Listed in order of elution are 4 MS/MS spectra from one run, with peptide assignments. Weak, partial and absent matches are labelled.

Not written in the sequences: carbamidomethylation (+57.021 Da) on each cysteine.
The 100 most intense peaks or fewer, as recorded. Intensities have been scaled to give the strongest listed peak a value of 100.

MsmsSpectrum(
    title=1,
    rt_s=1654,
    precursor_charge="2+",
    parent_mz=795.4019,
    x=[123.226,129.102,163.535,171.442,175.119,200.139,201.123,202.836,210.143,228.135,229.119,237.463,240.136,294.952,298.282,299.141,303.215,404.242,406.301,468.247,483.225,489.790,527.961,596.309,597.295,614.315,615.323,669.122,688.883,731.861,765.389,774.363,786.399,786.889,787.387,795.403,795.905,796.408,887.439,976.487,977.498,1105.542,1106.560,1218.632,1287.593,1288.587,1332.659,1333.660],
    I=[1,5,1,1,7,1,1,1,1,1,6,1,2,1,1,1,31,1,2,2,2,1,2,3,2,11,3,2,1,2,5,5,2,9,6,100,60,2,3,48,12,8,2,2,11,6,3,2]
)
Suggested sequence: KENLEPNAEFDKR [99%]
Protein match: Protein DBF4 homolog A (DBF4, Q9UBU7)
Position in protein: 587-599
Species: Homo sapiens
What each peak is: [(175.119, "y1+"), (200.139, "internal NL-CO"), (228.135, "internal NL"), (240.136, "b2-H2O+"), (303.215, "y2+"), (468.247, "b4-NH3+"), (596.309, "b5-H2O+"), (597.295, "b5-NH3+"), (614.315, "b5+"), (615.323, "b5+ iso1"), (765.389, "y6+"), (786.399, "precursor-H2O++"), (786.889, "precursor-NH3++"), (787.387, "precursor-NH3++ iso1"), (795.403, "precursor++"), (795.905, "precursor++ iso1"), (796.408, "precursor++ iso2"), (976.487, "y8+"), (977.498, "y8+ iso1"), (1105.542, "y9+"), (1218.632, "y10+"), (1287.593, "b11+"), (1288.587, "b11+ iso1"), (1332.659, "y11+"), (1333.660, "y11+ iso1")]

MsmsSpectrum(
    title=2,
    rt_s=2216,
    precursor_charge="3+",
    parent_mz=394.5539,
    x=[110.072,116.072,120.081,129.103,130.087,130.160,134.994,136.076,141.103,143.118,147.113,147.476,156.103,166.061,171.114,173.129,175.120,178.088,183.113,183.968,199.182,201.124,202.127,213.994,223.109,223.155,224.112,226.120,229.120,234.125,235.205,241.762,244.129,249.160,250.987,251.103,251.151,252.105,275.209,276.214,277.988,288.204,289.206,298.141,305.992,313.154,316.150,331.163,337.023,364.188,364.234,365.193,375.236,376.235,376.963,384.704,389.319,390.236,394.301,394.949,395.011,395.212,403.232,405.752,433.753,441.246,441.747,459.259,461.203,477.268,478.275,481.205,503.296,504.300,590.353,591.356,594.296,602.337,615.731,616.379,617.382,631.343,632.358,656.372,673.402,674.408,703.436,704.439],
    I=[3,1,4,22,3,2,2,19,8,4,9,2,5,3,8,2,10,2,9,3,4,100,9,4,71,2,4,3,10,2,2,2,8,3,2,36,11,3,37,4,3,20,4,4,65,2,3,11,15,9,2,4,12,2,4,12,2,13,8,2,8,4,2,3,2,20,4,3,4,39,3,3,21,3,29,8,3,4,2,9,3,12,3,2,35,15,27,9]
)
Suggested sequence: DISYLISN[Deamidated]KK [99%]
Protein match: Protein DBF4 homolog A (DBF4, Q9UBU7)
Position in protein: 82-91
Species: Homo sapiens
What each peak is: [(129.103, "y1-H2O+"), (130.087, "y1-NH3+"), (136.076, "imm(Y)"), (147.113, "y1+"), (201.124, "a2+"), (202.127, "a2+ iso1"), (229.120, "b2+"), (275.209, "y2+"), (276.214, "y2+ iso1"), (298.141, "b3-H2O+"), (313.154, "internal SN[Deamidated]K-H2O"), (316.150, "b3+"), (331.163, "internal SN[Deamidated]K"), (364.188, "internal ISY"), (365.193, "internal ISY iso1"), (390.236, "y3+"), (433.753, "y7++"), (459.259, "y4-H2O+"), (461.203, "b4-H2O+"), (477.268, "y4+"), (478.275, "y4+ iso1"), (590.353, "y5+"), (591.356, "y5+ iso1"), (703.436, "y6+"), (704.439, "y6+ iso1")]

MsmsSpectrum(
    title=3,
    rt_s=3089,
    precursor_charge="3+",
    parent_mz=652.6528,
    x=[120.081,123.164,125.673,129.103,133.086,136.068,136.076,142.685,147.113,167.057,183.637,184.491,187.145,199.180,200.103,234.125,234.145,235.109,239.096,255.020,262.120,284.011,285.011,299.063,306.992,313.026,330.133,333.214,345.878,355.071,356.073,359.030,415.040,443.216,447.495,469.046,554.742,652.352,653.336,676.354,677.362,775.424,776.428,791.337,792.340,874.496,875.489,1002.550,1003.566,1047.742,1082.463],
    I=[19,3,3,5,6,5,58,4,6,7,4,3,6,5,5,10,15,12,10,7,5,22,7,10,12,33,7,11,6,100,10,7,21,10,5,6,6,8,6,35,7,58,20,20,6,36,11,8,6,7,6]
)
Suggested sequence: NFAQSN[Deamidated]QYQVVDDIVSK [40%] / NFAQSNQ[Deamidated]YQVVDDIVSK [25%] / NFAQ[Deamidated]SNQYQVVDDIVSK [25%]
The site of the modification is ambiguous.
Protein match: Protein DBF4 homolog A (DBF4, Q9UBU7)
Position in protein: 317-333
Species: Homo sapiens
What each peak is for the leading candidate: [(120.081, "imm(F)"), (129.103, "y1-H2O+"), (136.076, "imm(Y)"), (147.113, "y1+"), (200.103, "internal AQ"), (234.125, "a2+"), (234.145, "y2+"), (262.120, "b2+"), (330.133, "internal VDD"), (333.214, "y3+"), (443.216, "internal VDDI"), (676.354, "y6+"), (677.362, "y6+ iso1"), (775.424, "y7+"), (776.428, "y7+ iso1"), (791.337, "b7+"), (792.340, "b7+ iso1"), (874.496, "y8+"), (1002.550, "y9+"), (1082.463, "b9+")]

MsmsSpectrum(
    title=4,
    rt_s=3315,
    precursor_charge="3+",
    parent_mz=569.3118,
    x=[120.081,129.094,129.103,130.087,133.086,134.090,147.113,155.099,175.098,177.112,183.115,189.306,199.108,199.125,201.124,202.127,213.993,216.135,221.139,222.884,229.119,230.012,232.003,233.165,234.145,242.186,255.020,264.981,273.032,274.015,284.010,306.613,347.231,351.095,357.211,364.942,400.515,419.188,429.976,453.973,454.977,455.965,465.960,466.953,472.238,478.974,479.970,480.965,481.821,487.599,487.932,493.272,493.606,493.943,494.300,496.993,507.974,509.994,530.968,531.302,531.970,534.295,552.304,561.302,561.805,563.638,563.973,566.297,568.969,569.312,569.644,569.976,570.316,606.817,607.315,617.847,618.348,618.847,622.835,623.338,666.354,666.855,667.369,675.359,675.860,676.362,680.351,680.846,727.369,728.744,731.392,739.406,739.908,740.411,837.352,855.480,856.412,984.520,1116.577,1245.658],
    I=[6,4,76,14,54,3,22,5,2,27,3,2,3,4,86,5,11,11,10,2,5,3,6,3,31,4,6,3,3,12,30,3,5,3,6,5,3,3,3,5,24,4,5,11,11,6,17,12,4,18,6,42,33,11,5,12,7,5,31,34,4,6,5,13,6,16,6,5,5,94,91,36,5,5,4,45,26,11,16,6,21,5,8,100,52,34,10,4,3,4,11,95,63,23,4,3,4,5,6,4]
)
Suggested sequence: DIKDLGGRVEEFLSK [99%]
Protein match: Protein DBF4 homolog A (DBF4, Q9UBU7)
Position in protein: 67-81
Species: Homo sapiens
What each peak is: [(120.081, "imm(F)"), (129.103, "y1-H2O+"), (130.087, "y1-NH3+"), (147.113, "y1+"), (201.124, "a2+"), (202.127, "a2+ iso1"), (216.135, "y2-H2O+"), (229.119, "b2+"), (234.145, "y2+"), (242.186, "internal IK"), (347.231, "y3+"), (357.211, "b3+"), (472.238, "b4+"), (493.272, "y13+++"), (493.606, "y13+++ iso1"), (493.943, "y13+++ iso2"), (494.300, "y4+"), (530.968, "y14+++"), (531.302, "y14+++ iso1"), (552.304, "y10-H2O++"), (561.302, "y10++"), (561.805, "y10++ iso1"), (563.638, "precursor-NH3+++"), (563.973, "precursor-NH3+++ iso1"), (569.312, "precursor+++"), (569.644, "precursor+++ iso1"), (569.976, "precursor+++ iso2"), (606.817, "b11++"), (607.315, "b11++ iso1"), (617.847, "y11++"), (618.348, "y11++ iso1"), (618.847, "y11++ iso2"), (666.354, "y12-H2O++"), (666.855, "y12-H2O++ iso1"), (675.359, "y12++"), (675.860, "y12++ iso1"), (676.362, "y12++ iso2"), (680.351, "b12++"), (680.846, "b12++ iso1"), (739.406, "y13++"), (739.908, "y13++ iso1"), (740.411, "y13++ iso2"), (855.480, "b8+")]

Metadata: Sample source (organism): Homo sapiens. Protease for the digest: trypsin. Precursors were fragmented using HCD.